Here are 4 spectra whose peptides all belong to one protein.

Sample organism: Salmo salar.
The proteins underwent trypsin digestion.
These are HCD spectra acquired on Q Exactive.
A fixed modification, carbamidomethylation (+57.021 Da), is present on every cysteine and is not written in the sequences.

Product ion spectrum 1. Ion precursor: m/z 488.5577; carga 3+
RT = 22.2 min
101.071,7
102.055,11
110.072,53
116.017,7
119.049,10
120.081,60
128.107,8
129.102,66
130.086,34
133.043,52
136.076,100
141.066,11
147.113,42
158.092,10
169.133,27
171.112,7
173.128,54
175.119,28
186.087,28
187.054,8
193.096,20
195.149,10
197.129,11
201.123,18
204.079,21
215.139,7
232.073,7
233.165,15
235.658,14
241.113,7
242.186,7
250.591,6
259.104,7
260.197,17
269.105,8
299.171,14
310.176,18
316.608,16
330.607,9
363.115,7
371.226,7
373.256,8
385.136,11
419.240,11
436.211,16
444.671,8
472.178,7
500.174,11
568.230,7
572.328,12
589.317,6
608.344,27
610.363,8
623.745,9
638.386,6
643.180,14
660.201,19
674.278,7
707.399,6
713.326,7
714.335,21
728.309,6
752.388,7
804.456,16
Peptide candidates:
1. CAMHCPVGQLYK (prob. 0.99)
Interpreted peaks:
101.071,7 (Imm-Q)
102.055,11 (unknown)
110.072,53 (Imm-H)
116.017,7 (unknown)
119.049,10 (unknown)
120.081,60 (unknown)
128.107,8 (unknown)
129.102,66 (y_1-18)
130.086,34 (y_1-17)
133.043,52 (a_1)
136.076,100 (Imm-Y)
141.066,11 (unknown)
147.113,42 (y_1)
158.092,10 (unknown)
169.133,27 (unknown)
171.112,7 (unknown)
173.128,54 (unknown)
175.119,28 (unknown)
186.087,28 (unknown)
187.054,8 (unknown)
193.096,20 (unknown)
195.149,10 (unknown)
197.129,11 (unknown)
201.123,18 (unknown)
204.079,21 (a_2)
215.139,7 (unknown)
232.073,7 (b_2)
233.165,15 (unknown)
235.658,14 (unknown)
241.113,7 (unknown)
242.186,7 (unknown)
250.591,6 (b_4^2+)
259.104,7 (unknown)
260.197,17 (unknown)
269.105,8 (unknown)
299.171,14 (internal GQL)
310.176,18 (y_2)
316.608,16 (unknown)
330.607,9 (b_5^2+)
363.115,7 (b_3)
371.226,7 (unknown)
373.256,8 (unknown)
385.136,11 (unknown)
419.240,11 (unknown)
436.211,16 (unknown)
444.671,8 (unknown)
472.178,7 (a_4)
500.174,11 (b_4)
568.230,7 (unknown)
572.328,12 (unknown)
589.317,6 (unknown)
608.344,27 (y_5)
610.363,8 (unknown)
623.745,9 (unknown)
638.386,6 (unknown)
643.180,14 (unknown)
660.201,19 (b_5)
674.278,7 (unknown)
707.399,6 (y_6)
713.326,7 (unknown)
714.335,21 (unknown)
728.309,6 (unknown)
752.388,7 (unknown)
804.456,16 (y_7)

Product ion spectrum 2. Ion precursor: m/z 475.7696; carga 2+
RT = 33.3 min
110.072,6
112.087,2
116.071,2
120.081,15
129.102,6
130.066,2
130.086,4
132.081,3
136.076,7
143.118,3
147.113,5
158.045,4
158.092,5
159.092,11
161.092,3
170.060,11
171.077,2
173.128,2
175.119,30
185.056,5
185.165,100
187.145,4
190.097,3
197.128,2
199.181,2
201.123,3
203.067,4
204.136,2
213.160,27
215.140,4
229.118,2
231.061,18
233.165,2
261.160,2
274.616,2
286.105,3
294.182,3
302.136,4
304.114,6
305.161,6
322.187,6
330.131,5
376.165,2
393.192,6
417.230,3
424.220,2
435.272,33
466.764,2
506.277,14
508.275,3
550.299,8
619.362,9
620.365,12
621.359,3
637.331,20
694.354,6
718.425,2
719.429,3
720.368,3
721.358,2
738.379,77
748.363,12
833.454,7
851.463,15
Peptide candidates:
1. VLTSDLFR (prob. 0.99)
Interpreted peaks:
110.072,6 (unknown)
112.087,2 (Imm-R-17)
116.071,2 (unknown)
120.081,15 (Imm-F)
129.102,6 (unknown)
130.066,2 (unknown)
130.086,4 (unknown)
132.081,3 (unknown)
136.076,7 (unknown)
143.118,3 (unknown)
147.113,5 (unknown)
158.045,4 (unknown)
158.092,5 (y_1-17)
159.092,11 (unknown)
161.092,3 (unknown)
170.060,11 (unknown)
171.077,2 (unknown)
173.128,2 (unknown)
175.119,30 (y_1)
185.056,5 (internal SD-18)
185.165,100 (a_2)
187.145,4 (internal LT-28)
190.097,3 (unknown)
197.128,2 (internal LT-18)
199.181,2 (unknown)
201.123,3 (internal DL-28)
203.067,4 (internal SD)
204.136,2 (unknown)
213.160,27 (b_2)
215.140,4 (internal LT)
229.118,2 (internal DL)
231.061,18 (unknown)
233.165,2 (internal LF-28)
261.160,2 (internal LF)
274.616,2 (unknown)
286.105,3 (internal TSD-18)
294.182,3 (unknown)
302.136,4 (unknown)
304.114,6 (internal TSD)
305.161,6 (y_2-17)
322.187,6 (y_2)
330.131,5 (unknown)
376.165,2 (unknown)
393.192,6 (unknown)
417.230,3 (y_7-18^2+)
424.220,2 (unknown)
435.272,33 (y_3)
466.764,2 (precursor-18^2+)
506.277,14 (unknown)
508.275,3 (unknown)
550.299,8 (y_4)
619.362,9 (unknown)
620.365,12 (unknown)
621.359,3 (unknown)
637.331,20 (y_5)
694.354,6 (unknown)
718.425,2 (unknown)
719.429,3 (unknown)
720.368,3 (y_6-18)
721.358,2 (y_6-17)
738.379,77 (y_6)
748.363,12 (unknown)
833.454,7 (y_7-18)
851.463,15 (y_7)

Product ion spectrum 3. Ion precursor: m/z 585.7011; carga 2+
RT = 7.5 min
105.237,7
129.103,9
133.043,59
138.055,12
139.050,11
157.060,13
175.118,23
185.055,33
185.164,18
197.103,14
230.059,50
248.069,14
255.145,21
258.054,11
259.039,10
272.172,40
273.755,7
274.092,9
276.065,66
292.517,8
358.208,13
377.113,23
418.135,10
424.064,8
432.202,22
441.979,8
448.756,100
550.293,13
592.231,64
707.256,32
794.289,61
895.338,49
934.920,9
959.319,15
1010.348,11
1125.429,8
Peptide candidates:
1. CDTSDCCPR (prob. 0.99)
Interpreted peaks:
105.237,7 (unknown)
129.103,9 (unknown)
133.043,59 (a_1)
138.055,12 (unknown)
139.050,11 (unknown)
157.060,13 (unknown)
175.118,23 (y_1)
185.055,33 (unknown)
185.164,18 (unknown)
197.103,14 (unknown)
230.059,50 (unknown)
248.069,14 (a_2)
255.145,21 (y_2-17)
258.054,11 (b_2-18)
259.039,10 (unknown)
272.172,40 (y_2)
273.755,7 (unknown)
274.092,9 (unknown)
276.065,66 (b_2)
292.517,8 (unknown)
358.208,13 (unknown)
377.113,23 (b_3)
418.135,10 (unknown)
424.064,8 (unknown)
432.202,22 (y_3)
441.979,8 (unknown)
448.756,100 (unknown)
550.293,13 (unknown)
592.231,64 (y_4)
707.256,32 (y_5)
794.289,61 (y_6)
895.338,49 (y_7)
934.920,9 (unknown)
959.319,15 (unknown)
1010.348,11 (unknown)
1125.429,8 (unknown)

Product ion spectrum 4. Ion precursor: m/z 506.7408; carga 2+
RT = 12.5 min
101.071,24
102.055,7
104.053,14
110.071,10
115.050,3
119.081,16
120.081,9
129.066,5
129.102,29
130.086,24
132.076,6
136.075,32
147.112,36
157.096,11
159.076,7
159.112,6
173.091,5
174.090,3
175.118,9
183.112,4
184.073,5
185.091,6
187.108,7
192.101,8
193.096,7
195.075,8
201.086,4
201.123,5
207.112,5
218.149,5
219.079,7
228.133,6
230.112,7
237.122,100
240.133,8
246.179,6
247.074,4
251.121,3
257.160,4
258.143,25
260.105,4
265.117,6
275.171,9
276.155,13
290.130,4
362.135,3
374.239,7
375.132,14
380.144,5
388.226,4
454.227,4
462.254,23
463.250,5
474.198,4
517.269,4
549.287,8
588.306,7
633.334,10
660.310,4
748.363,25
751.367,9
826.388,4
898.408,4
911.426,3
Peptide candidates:
1. TYDMQVQK (prob. 0.99)
Interpreted peaks:
101.071,24 (Imm-Q)
102.055,7 (unknown)
104.053,14 (Imm-M)
110.071,10 (unknown)
115.050,3 (unknown)
119.081,16 (unknown)
120.081,9 (unknown)
129.066,5 (unknown)
129.102,29 (y_1-18)
130.086,24 (y_1-17)
132.076,6 (unknown)
136.075,32 (Imm-Y)
147.112,36 (y_1)
157.096,11 (unknown)
159.076,7 (unknown)
159.112,6 (unknown)
173.091,5 (unknown)
174.090,3 (unknown)
175.118,9 (unknown)
183.112,4 (unknown)
184.073,5 (unknown)
185.091,6 (unknown)
187.108,7 (unknown)
192.101,8 (unknown)
193.096,7 (unknown)
195.075,8 (unknown)
201.086,4 (unknown)
201.123,5 (unknown)
207.112,5 (unknown)
218.149,5 (unknown)
219.079,7 (internal DM-28)
228.133,6 (internal QV)
230.112,7 (unknown)
237.122,100 (a_2)
240.133,8 (unknown)
246.179,6 (unknown)
247.074,4 (internal DM)
251.121,3 (unknown)
257.160,4 (y_2-18)
258.143,25 (y_2-17)
260.105,4 (internal MQ)
265.117,6 (b_2)
275.171,9 (y_2)
276.155,13 (unknown)
290.130,4 (unknown)
362.135,3 (b_3-18)
374.239,7 (y_3)
375.132,14 (internal DMQ)
380.144,5 (b_3)
388.226,4 (unknown)
454.227,4 (unknown)
462.254,23 (unknown)
463.250,5 (unknown)
474.198,4 (internal DMQV)
517.269,4 (unknown)
549.287,8 (unknown)
588.306,7 (unknown)
633.334,10 (y_5)
660.310,4 (unknown)
748.363,25 (y_6)
751.367,9 (unknown)
826.388,4 (unknown)
898.408,4 (unknown)
911.426,3 (y_7)

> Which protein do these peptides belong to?
von Willebrand factor (vwf, A0ABM3CDC4).